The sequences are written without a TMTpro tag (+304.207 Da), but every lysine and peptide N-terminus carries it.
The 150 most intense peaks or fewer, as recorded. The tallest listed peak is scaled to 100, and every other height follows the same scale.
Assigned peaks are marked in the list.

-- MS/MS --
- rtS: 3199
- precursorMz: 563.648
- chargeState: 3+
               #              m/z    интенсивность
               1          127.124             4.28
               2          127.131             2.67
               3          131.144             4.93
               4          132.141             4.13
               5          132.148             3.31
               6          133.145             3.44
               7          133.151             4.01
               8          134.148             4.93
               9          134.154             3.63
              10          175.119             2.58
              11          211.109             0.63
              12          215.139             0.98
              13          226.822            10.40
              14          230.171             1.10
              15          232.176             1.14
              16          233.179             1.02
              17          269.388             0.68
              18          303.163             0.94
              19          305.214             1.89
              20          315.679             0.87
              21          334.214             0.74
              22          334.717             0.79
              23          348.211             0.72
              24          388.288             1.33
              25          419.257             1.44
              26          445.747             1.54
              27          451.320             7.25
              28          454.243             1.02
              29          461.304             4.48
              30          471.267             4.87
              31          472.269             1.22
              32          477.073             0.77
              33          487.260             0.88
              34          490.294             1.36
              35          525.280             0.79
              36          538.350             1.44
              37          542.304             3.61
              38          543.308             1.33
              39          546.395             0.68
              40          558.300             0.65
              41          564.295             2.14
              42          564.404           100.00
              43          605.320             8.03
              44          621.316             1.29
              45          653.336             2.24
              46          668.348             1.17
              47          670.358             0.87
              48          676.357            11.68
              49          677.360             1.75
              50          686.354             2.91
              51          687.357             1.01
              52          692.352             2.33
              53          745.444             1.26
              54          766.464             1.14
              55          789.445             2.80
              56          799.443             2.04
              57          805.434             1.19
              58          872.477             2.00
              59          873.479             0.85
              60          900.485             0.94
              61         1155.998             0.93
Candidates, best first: not identified
Observed mass: 1687.922 Da

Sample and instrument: The protein sample was treated with trypsin for digestion. MS/MS acquired on Orbitrap Fusion Lumos.